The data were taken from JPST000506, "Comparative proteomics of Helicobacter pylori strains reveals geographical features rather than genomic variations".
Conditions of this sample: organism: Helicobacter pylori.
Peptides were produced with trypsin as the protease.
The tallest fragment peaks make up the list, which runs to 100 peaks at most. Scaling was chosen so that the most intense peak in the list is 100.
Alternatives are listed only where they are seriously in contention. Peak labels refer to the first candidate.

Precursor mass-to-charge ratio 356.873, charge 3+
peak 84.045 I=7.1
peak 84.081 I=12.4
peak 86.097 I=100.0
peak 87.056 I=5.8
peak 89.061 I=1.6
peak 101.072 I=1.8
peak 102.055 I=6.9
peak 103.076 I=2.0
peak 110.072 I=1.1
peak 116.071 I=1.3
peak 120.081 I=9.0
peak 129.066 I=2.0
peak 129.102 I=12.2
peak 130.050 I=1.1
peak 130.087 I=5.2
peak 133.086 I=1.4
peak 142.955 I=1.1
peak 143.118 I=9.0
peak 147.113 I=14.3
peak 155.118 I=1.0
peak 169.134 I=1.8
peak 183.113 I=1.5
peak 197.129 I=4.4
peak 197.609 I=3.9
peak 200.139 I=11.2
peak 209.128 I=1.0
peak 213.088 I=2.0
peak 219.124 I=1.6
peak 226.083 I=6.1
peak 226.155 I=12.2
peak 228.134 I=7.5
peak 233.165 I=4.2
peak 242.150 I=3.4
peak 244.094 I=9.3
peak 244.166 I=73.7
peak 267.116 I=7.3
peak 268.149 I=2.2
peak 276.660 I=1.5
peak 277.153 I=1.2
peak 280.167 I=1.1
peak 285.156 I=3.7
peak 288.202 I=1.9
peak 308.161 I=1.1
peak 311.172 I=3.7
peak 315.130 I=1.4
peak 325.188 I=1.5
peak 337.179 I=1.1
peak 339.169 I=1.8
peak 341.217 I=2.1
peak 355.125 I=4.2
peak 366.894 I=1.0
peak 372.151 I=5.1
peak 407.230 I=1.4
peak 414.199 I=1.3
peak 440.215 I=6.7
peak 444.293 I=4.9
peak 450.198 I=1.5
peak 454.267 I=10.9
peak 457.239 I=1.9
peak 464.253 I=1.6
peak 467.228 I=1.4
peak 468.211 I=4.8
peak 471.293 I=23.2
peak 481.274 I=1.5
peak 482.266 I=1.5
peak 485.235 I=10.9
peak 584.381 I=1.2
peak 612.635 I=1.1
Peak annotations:
147.113 y1 +K
244.166 y2 +P
471.293 y4 +NL
584.381 y5 +I
129.066 b2 +AG
242.150 b3 +L
485.235 b5 +NE
129.102 y1-H2O
130.087 y1-NH3
226.155 y2-H2O
454.267 y4-NH3
339.169 b4-NH3
467.228 b5-H2O
468.211 b5-NH3
101.072 a2
457.239 a5
200.139 internal-LN-CO
226.083 internal-NE-H2O
228.134 internal-LN
244.094 internal-NE
285.156 internal-GLN
325.188 internal-NLP
341.217 internal-INL
414.199 internal-GLNE
84.045 imm E-H2O
84.081 imm K-NH3
86.097 imm L/I
87.056 imm N
102.055 imm E
Peptide call: AGLNEINLPK
ID confidence: 99%
Other possibilities: none found
Molecular formula: C47H81N13O15; Calculated monoisotopic mass: 1067.5975 Da; Matched intensity: 78%; Backbone bonds with an ion: 6 of 9; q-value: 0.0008; Protein match: Aspartate ammonia-lyase (aspA, P56149); Location: 302-311; Precursor neutral mass: 1067.597 Da; Order not fixed by the main ion series: A1-G2, N4-E5, N7-L8